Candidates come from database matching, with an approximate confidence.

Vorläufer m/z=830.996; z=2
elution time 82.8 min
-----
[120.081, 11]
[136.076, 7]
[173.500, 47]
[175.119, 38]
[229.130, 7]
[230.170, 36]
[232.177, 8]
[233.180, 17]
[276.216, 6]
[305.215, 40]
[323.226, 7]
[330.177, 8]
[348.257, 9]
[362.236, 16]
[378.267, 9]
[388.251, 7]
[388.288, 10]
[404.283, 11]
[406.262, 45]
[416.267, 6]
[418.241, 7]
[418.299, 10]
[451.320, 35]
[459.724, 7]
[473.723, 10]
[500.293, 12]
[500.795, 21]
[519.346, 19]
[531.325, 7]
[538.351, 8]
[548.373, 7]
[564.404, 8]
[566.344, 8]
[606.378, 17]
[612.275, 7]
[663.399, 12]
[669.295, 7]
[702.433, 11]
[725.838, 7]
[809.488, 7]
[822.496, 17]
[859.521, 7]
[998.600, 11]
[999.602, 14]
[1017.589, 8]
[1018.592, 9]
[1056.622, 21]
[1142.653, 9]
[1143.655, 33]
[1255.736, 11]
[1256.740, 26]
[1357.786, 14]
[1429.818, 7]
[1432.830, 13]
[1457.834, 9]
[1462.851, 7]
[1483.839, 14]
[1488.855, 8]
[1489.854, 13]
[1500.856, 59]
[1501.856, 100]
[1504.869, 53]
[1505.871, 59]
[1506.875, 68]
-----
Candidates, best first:
  [+304.2071]-TLSGPVTGLLATAR [99%]
PTMs: a TMTpro tag on the N-terminus
Chemical formula: C67[13C]7H130N18[15N]2O22
Monoisotopic mass: 1659.9844 Da
Cleavages seen: 9 of 13
Assignments: 175.119 -> y(1); 418.241 -> y(4); 531.325 -> y(5); 998.600 -> y(10); 1142.653 -> y(12); 1255.736 -> y(13); 406.262 -> b(1); 519.346 -> b(2); 606.378 -> b(3); 663.399 -> b(4); 859.521 -> b(6); 1017.589 -> b(8); 229.130 -> y(2)-NH3; 330.177 -> y(3)-NH3; 378.267 -> a(1); 305.215 -> whole tag; 1018.592 -> b(8) isotope

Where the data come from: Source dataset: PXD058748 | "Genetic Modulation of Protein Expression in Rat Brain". Sampled organism(s): Rattus norvegicus. Whole brain lysed in urea, Lys-C and trypsin digestion, 11-plex or 16-plex TMT labelling, offline basic reversed-phase fractionation, acidic LC-MS/MS on Orbitrap Fusion. Sample conditions: material: whole brain. Digestion of the proteins employed trypsin. Instrument: Orbitrap Fusion; fragmentation: HCD.